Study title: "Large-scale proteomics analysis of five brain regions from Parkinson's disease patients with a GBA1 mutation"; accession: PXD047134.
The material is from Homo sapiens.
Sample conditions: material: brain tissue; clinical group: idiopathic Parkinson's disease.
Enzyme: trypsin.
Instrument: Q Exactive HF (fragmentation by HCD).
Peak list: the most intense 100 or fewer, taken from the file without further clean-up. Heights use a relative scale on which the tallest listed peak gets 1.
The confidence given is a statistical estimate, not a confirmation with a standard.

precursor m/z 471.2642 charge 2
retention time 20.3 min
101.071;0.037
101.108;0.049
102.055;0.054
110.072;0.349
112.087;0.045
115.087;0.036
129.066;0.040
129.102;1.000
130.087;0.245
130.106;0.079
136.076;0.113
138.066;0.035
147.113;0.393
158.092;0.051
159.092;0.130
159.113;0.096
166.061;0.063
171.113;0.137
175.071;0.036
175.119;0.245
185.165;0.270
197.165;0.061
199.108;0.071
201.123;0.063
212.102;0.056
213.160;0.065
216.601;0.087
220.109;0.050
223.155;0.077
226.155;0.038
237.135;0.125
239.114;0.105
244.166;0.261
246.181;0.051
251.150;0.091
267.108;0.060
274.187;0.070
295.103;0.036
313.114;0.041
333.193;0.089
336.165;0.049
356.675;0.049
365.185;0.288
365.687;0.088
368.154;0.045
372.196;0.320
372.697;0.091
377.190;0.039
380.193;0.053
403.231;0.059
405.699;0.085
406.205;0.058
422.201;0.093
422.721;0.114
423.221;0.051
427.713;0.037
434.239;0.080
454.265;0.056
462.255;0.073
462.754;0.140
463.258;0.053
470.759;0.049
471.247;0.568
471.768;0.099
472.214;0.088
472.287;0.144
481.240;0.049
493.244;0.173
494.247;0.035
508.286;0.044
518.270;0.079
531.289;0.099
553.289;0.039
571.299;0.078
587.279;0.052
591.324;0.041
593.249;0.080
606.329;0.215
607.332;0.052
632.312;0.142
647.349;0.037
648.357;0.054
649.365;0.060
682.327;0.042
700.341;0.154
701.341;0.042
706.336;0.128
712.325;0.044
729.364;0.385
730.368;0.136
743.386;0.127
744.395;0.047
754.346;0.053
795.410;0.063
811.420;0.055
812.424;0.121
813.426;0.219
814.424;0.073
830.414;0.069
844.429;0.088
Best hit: KLEHTWK
Conf.: 99%
Elemental formula: C44H68N12O11; Error: +0.8 ppm; Matched intensity: 33%; Bond coverage: 6 of 6; From protein: Phosphatidylinositol 4-phosphate 5-kinase type-1 gamma (PIP5K1C, O60331); Measured neutral mass: 940.514 Da
Assignments: 147.113: y1, 333.193: y2, 434.239: y3, 571.299: y4, 700.341: y5, 813.426: y6, 508.286: b4, 795.410: b6, 129.102: y1-18, 130.087: y1-17, 553.289: y4-18, 682.327: y5-18, 591.324: b5-18, 101.108: a1, 462.255: p-18^2+, 462.754: p-17^2+, 368.154: EHT internal, 380.193: LEH internal, 481.240: LEHT internal, 102.055: immonium E, 110.072: immonium H, 159.092: immonium W, 130.106: y1-18 M+1, 463.258: p-17^2+ M+1, 701.341: y5 M+1, 814.424: y6 M+1